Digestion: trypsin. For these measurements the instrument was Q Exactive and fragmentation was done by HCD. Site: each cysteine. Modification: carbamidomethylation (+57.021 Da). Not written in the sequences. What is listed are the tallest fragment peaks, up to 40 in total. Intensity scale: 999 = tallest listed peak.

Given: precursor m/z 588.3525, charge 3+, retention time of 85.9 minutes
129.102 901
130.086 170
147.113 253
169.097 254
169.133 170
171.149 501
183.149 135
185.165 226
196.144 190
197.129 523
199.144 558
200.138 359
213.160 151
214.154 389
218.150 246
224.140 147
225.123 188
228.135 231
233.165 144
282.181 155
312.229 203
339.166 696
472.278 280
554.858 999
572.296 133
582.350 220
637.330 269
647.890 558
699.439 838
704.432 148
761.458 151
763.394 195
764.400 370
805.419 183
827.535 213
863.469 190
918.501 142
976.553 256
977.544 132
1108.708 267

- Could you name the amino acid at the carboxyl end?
  K, that is, lysine.

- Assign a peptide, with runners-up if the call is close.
  QLNLGEPALKPLGTIAK, probability 99%

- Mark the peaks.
  129.102 y1-H2O, 130.086 y1-NH3, 147.113 y1, 169.097 int. PA, 200.138 y2-H2O, 214.154 a2, 218.150 y2, 224.140 b2-H2O, 225.123 b2-NH3, 228.135 int. LN, 282.181 int. PAL, 339.166 b3-NH3, 472.278 y5-NH3, 554.858 y11++, 582.350 parent-H2O+++, 637.330 b6-H2O, 647.890 y13++, 699.439 y7, 704.432 y14++, 761.458 y15++, 805.419 b8-H2O, 827.535 y8, 918.501 b9-H2O, 1108.708 y11

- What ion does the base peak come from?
  The m/z 554.858 peak is y11++, meaning the last 11 residues (PALKPLGTIAK), charge 2+.

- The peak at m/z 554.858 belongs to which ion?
  The peak at m/z 554.858 belongs to y11++, i.e. the last 11 residues (PALKPLGTIAK), charge 2+.

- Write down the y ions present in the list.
  y1, y2, y7, y8, y11, y13, y14 and y15.

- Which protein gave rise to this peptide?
  Uncharacterized protein (NEMVEDRAFT_v1g217833, A7SUV6), residues 697 to 713.